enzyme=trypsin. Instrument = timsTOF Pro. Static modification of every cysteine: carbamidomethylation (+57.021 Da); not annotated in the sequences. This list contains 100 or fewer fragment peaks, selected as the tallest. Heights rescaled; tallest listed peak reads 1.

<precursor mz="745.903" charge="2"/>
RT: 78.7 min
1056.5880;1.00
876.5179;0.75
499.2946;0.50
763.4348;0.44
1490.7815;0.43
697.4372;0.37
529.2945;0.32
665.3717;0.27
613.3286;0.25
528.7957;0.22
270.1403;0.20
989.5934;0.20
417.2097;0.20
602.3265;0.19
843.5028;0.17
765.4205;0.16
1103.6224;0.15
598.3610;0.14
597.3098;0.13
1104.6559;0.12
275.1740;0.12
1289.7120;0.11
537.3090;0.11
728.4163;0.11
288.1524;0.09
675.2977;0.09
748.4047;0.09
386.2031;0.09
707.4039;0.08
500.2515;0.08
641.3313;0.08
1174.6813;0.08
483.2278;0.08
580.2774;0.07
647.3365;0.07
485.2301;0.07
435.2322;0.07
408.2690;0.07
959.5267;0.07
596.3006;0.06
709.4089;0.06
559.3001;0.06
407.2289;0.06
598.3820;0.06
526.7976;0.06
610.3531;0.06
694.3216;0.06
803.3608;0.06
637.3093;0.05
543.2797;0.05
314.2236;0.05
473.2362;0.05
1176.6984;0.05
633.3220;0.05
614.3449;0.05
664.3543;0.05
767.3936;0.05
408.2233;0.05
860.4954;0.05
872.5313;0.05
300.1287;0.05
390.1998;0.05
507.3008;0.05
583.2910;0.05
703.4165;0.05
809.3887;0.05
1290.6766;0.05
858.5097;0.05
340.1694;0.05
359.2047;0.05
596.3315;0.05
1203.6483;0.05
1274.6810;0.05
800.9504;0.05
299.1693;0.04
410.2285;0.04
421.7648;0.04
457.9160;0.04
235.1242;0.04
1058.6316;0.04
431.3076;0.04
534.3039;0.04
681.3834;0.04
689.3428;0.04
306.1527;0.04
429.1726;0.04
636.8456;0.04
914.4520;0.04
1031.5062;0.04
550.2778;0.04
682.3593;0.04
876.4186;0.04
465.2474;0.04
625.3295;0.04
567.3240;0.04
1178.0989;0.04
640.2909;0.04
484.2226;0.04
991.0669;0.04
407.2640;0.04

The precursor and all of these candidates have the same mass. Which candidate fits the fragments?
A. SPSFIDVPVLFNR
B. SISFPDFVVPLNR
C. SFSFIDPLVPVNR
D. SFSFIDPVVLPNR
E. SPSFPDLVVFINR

B = SISFPDFVVPLNR. Match counts for b and y ions: 2 for A, 11 for B, 1 for C, 3 for D and 1 for E.

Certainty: 0.99
Peak assignments:
- b3-H2O, 270.14
- b3, 288.15
- a4, 407.23
- b4-H2O, 417.21
- b4, 435.23
- y4, 499.29
- y9 2+, 528.80
- y5, 598.36
- y10 2+, 602.33
- y11-H2O 2+, 636.85
- y6, 697.44
- y8, 959.53
- y9, 1056.59
- y10, 1203.65
- y11, 1290.68
Likely co-fragmented peptide: SLNANILVQEFIK/2 at m/z 744.92, with b4 386.20, y3 407.26, b6 613.33, y6 763.43, y7 876.52, y8 989.59, y10 1174.68